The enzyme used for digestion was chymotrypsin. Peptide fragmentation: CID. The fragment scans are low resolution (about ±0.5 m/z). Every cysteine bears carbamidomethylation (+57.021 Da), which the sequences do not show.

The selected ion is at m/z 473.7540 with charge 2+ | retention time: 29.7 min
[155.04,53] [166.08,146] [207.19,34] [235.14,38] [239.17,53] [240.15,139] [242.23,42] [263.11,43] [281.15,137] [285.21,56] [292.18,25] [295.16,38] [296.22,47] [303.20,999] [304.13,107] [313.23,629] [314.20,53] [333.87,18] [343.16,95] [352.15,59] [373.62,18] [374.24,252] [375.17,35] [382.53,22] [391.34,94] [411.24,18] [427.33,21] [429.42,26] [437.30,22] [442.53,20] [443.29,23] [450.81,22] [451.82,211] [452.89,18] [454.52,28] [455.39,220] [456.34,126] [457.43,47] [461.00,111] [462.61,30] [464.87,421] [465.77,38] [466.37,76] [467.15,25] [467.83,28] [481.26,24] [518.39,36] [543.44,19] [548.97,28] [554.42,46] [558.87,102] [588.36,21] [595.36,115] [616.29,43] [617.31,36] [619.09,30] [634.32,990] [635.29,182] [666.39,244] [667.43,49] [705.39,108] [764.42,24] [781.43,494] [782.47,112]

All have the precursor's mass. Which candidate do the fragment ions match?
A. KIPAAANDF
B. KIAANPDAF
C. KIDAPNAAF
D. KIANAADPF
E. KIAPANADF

Best fit: E
b and y ions that find a matching peak: 10 for A, 9 for B, 6 for C, 11 for D and 14 for E.

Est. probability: 0.99
Assignments: [(166.08, "y1+"), (242.23, "b2+"), (263.11, "y2-H2O+"), (281.15, "y2+"), (285.21, "a3+"), (295.16, "b3-H2O+"), (296.22, "b3-NH3+"), (313.23, "b3+"), (352.15, "y3+"), (391.34, "b8++"), (464.87, "precursor-H2O++"), (481.26, "b5+"), (595.36, "b6+"), (616.29, "y6-H2O+"), (634.32, "y6+"), (635.29, "y6+ M+1"), (666.39, "b7+"), (667.43, "b7+ M+1"), (705.39, "y7+"), (764.42, "b8-NH3+"), (781.43, "b8+"), (782.47, "b8+ M+1")]